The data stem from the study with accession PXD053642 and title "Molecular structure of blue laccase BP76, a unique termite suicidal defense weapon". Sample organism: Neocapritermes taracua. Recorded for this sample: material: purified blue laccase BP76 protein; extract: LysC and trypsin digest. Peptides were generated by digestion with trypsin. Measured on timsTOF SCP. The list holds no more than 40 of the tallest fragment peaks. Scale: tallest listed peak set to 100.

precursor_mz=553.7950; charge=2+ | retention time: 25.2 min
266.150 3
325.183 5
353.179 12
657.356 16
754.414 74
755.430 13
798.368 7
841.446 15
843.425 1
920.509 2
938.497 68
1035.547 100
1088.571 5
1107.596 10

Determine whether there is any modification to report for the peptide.
No, nothing to report.

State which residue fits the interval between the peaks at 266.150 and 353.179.
The residue matching the gap of 87.029 is serine (S), residue mass 87.032.

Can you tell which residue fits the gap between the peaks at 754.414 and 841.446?
The gap is 87.032, which matches serine (S), residue mass 87.032.

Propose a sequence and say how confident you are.
APPSPPLSQGR
P(correct): 0.99
Runners-up: none found

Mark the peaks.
{"y7": 754.414, "y8": 841.446, "y9": 938.497, "y10": 1035.547, "b3": 266.150, "b4": 353.179, "a4": 325.183}

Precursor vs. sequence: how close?
Calc. m/z 553.8013, error -11.3 ppm.